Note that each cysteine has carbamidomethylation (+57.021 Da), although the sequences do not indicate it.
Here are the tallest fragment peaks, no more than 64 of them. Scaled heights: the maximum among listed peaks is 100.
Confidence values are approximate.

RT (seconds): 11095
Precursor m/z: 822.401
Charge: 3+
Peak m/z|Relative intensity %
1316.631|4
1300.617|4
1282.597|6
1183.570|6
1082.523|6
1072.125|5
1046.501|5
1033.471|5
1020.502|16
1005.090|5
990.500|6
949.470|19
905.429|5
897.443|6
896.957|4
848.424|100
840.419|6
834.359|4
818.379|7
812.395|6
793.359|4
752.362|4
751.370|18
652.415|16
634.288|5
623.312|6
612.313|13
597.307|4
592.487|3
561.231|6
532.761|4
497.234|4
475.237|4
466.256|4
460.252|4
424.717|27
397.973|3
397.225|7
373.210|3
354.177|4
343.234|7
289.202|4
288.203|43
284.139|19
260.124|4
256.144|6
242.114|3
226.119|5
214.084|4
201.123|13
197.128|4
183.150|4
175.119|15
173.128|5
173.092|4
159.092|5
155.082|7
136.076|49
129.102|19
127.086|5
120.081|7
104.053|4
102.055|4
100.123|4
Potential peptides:
1. AEPWLSQPASGSAYATPGAYGDIR (prob. 90%)
Chemical formula: C110H161N29O36
Explained intensity: 70%
Residues the ladder does not order: A1-L5, S6-Q7, P8-A13, G18-A19, G21-D22
Assigned peaks: 102.055 immonium E; 127.086 PG-CO internal; 136.076 immonium Y; 155.082 PG internal; 159.092 immonium W; 173.092 a(2); 173.128 LS-CO internal; 175.119 y(1); 201.123 LS internal; 226.119 QP internal; 256.144 PW-CO internal; 284.139 PW internal; 288.203 y(2); 397.225 PWL internal; 424.717 y(8) 2+; 460.252 y(4); 475.237 y(9) 2+; 561.231 PGAYGD internal; 597.307 b(5); 612.313 PWLSQ internal; 623.312 y(5); 751.370 y(7); 812.395 b(7); 818.379 y(17)-H2O 2+; 848.424 y(8); 949.470 y(9); 1020.502 y(10); 1183.570 y(11); 1282.597 b(13)

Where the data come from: The sample material stems from Homo sapiens. Experimental condition: fraction: 06. Protein cleavage by trypsin. MS/MS fragmentation: HCD.